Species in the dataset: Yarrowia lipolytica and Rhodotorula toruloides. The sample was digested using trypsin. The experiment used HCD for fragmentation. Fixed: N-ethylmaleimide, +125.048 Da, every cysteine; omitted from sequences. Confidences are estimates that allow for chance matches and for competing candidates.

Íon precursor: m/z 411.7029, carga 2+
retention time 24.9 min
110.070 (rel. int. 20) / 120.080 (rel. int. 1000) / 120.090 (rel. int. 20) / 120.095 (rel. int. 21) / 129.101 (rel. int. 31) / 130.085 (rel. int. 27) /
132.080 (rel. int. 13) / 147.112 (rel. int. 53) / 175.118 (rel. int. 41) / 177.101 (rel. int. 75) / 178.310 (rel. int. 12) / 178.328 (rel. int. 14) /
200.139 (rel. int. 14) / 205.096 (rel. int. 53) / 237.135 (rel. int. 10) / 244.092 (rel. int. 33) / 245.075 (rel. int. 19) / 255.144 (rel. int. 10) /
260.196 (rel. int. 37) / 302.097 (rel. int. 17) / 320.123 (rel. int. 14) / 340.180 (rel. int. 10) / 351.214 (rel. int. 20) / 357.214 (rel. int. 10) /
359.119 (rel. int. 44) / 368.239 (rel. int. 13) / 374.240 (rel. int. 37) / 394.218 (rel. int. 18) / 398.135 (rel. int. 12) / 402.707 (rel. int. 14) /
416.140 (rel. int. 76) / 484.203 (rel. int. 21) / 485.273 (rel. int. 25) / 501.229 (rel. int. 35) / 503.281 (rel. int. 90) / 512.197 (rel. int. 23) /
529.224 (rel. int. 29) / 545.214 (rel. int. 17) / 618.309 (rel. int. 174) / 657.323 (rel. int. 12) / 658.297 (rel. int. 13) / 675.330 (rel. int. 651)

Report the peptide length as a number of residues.
A total of 7 residues.

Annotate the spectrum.
120.080 is F immonium, 675.330 is y6, 618.309 is y5, 503.281 is y4, 416.140 is int GDEN, 177.101 is a2, 147.112 is y1, 205.096 is b2, 359.119 is int DEN, 374.240 is y3, 260.196 is y2, 244.092 is int EN, 129.101 is y1-H2O, 130.085 is y1-NH3, 485.273 is y4-H2O, 245.075 is int DE, 302.097 is int GDE, 320.123 is b3, 658.297 is y6-NH3, 657.323 is y6-H2O, 357.214 is y3-NH3

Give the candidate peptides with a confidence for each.
FGDENIK
Confidence: near certain, 99%